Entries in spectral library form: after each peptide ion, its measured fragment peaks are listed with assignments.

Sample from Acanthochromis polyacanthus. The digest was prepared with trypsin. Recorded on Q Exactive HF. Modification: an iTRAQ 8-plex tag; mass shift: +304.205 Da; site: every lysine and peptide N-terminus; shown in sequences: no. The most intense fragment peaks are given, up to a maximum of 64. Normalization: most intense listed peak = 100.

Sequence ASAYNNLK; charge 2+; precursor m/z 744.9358
136.076 ... 5 <imm(Y)>
139.087 ... 19
141.093 ... 6
141.103 ... 20
143.100 ... 29
145.110 ... 28
147.108 ... 27
149.117 ... 19
157.097 ... 6
159.104 ... 5
160.088 ... 8
161.110 ... 13
163.098 ... 13
163.111 ... 3
165.117 ... 8
166.102 ... 4
170.101 ... 2
187.126 ... 2
188.111 ... 8
201.183 ... 100
203.183 ... 17
205.190 ... 35
219.194 ... 64
221.194 ... 9
223.201 ... 21
305.210 ... 20 <whole tag>
348.254 ... 6 <a1>
376.247 ... 48 <b1>
388.284 ... 5
420.238 ... 4
445.271 ... 9 <b2-H2O>
451.316 ... 38 <y1>
463.281 ... 17 <b2>
489.265 ... 4
506.324 ... 2 <a3>
516.308 ... 6 <b3-H2O>
534.317 ... 20 <b3>
564.395 ... 8 <y2>
640.399 ... 2
669.384 ... 5 <a4>
678.448 ... 6 <y3>
697.380 ... 13 <b4>
792.488 ... 6 <y4>
809.421 ... 2
811.421 ... 12 <b5>
925.466 ... 19 <b6>
955.557 ... 6 <y5>
1010.559 ... 5 <a7>
1026.578 ... 4 <y6>
1038.546 ... 15 <b7>
1055.584 ... 4
1056.581 ... 5
1113.617 ... 11 <y7>
1166.637 ... 7
1167.634 ... 8
1183.659 ... 9
1184.654 ... 48
1186.642 ... 13
1270.687 ... 7
1326.751 ... 4
1327.738 ... 2
1340.750 ... 2
1344.761 ... 6
1348.756 ... 5
Match confidence: 99%